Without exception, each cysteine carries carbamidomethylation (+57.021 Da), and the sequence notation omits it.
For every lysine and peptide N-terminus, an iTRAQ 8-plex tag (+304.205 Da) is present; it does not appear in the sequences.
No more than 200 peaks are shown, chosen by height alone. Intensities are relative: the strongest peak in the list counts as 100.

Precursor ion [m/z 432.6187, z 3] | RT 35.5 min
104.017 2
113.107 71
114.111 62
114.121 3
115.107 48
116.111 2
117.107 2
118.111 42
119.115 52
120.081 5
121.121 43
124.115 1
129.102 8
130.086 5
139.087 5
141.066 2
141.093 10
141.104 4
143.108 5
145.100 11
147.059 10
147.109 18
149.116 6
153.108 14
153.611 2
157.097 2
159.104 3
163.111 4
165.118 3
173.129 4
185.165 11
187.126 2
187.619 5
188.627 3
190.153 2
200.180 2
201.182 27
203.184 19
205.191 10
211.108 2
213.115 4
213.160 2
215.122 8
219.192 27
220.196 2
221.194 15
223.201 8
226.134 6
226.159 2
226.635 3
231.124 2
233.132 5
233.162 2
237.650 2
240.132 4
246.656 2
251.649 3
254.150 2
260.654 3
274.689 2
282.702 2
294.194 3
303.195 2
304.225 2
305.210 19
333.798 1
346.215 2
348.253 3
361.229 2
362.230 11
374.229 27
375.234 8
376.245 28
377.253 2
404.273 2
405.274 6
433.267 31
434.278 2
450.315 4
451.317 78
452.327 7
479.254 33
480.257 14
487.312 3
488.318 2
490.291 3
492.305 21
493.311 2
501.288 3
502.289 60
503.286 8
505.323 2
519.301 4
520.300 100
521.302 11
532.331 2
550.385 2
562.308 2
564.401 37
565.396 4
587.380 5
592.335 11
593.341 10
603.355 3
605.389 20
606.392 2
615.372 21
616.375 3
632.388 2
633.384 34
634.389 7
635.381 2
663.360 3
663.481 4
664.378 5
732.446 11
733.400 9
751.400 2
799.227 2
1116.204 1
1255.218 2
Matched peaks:
mz,ion
451.317,y1 +K
226.159,y1^2+
564.401,y2 +L
282.702,y2^2+
663.481,y3 +V
376.245,b1 +A
520.300,b3 +GS
633.384,b4 +I
732.446,b5 +V
502.289,b3-H2O
615.372,b4-H2O
348.253,a1
405.274,a2
492.305,a3
605.389,a4
185.165,IV-CO internal
213.160,IV internal
305.210,intact tag
113.107,reporter ion
114.111,reporter ion
114.121,reporter ion
115.107,reporter ion
116.111,reporter ion
117.107,reporter ion
118.111,reporter ion
119.115,reporter ion
121.121,reporter ion
493.311,a3 M+1
521.302,b3 M+1
606.392,a4 M+1
616.375,b4-H2O M+1
634.389,b4 M+1
Hits:
1) AGSIVLK | 90%
Mods: only the fixed ones; Matched intensity: 60%; Observed mass: 1294.834 Da; Order not fixed by the main ion series: G2-S3

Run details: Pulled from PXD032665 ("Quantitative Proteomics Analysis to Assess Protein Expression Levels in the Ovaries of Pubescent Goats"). The sample analysed here came from Capra hircus. Experimental condition: strain: Anhui white goat; material: ovary; itraq mix: prepubertal and pubertal ovaries. Digest: trypsin. Note that the instrument was Q Exactive HF.